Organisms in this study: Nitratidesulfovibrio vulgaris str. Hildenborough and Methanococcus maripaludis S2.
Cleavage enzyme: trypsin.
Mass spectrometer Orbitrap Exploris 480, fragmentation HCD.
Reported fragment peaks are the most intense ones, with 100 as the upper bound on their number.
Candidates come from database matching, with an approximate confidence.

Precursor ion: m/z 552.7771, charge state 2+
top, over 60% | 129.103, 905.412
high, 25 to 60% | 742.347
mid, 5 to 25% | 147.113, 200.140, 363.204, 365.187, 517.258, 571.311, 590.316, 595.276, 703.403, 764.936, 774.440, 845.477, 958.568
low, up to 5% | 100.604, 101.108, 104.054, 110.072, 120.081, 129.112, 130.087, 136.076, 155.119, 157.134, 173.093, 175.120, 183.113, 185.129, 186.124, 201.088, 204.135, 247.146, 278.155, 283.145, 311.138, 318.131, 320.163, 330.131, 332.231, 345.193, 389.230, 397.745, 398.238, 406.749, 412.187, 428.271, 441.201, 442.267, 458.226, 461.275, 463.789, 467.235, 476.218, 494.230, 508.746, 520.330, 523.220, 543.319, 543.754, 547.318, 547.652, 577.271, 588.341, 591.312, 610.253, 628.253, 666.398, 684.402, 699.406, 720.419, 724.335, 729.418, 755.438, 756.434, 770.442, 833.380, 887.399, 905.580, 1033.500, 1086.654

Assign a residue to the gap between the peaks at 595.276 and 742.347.
A gap of 147.071 fits phenylalanine (F), residue mass 147.068.

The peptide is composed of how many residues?
9 residues in total.

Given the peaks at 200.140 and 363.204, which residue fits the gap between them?
The spacing of 163.064 matches tyrosine (Y), whose residue mass is 163.063.

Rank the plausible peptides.
AKYFTESMK [near certain, 99%]

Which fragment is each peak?
imm. K: 101.108
imm. M: 104.054
imm. F: 120.081
y1-H2O: 129.103
y1-NH3: 130.087
imm. Y: 136.076
y1: 147.113
b2-NH3: 183.113
b2: 200.140
y2: 278.155
internal-TES: 318.131
b3-H2O: 345.193
b3: 363.204
y3: 365.187
internal-YFT: 412.187
y4-H2O: 476.218
y4: 494.230
y8-NH3 2+: 508.746
y8 2+: 517.258
y5-H2O: 577.271
y5: 595.276
y6-H2O: 724.335
y6: 742.347
y7-H2O: 887.399
y7: 905.412
y8: 1033.500
Likely co-fragmented peptide: KAEEIKLAAIEEGKK (3+), giving y3 332.231, b4 458.226, y4 461.275, b5 571.311, y5 590.316, b6 699.406, y6 703.403, y7 774.440, y8 845.477, y9 958.568, y10 1086.654